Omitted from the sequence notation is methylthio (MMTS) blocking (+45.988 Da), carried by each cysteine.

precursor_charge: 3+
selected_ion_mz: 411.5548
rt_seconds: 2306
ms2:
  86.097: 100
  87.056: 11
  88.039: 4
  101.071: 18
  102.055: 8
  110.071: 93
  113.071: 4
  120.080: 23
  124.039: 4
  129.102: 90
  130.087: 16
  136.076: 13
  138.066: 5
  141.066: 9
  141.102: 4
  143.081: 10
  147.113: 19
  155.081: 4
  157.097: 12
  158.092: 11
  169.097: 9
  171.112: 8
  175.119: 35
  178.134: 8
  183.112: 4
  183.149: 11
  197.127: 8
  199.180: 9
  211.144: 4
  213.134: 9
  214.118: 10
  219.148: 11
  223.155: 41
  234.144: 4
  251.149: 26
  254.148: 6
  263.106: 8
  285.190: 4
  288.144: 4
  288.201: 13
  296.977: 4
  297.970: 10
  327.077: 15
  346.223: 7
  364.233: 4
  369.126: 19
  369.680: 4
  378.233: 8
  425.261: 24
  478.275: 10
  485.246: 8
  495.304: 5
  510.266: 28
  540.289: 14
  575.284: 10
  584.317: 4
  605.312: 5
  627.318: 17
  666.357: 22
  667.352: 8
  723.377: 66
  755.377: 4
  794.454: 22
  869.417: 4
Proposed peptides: {"HILNQSDHLR": "99%"}
Chemical formula: C52H85N19O16
Monoisotopic mass: 1231.6422 Da
Explained intensity: 44%
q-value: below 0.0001
Protein's organism: Saccharomyces cerevisiae
Residues the ladder does not order: H1-I2
Labelled peaks: imm(L/I) 86.097, imm(N) 87.056, imm(D) 88.039, imm(Q) 101.071, imm(H) 110.071, y1-NH3 158.092, y1 175.119, y3^2+ 213.134, a2 223.155, b2 251.149, y2 288.201, b3-H2O 346.223, b3 364.233, y6-NH3^2+ 369.680, y3 425.261, b4 478.275, y4 540.289, y5 627.318, y6 755.377, y7 869.417

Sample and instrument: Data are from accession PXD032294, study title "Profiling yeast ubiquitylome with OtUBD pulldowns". The specimen is from Saccharomyces cerevisiae. The sample: material: whole cell lysate, affinity pulldown eluate; medium: YPD; time: mid-exponential phase. Digest: trypsin. Note that the instrument was Q Exactive.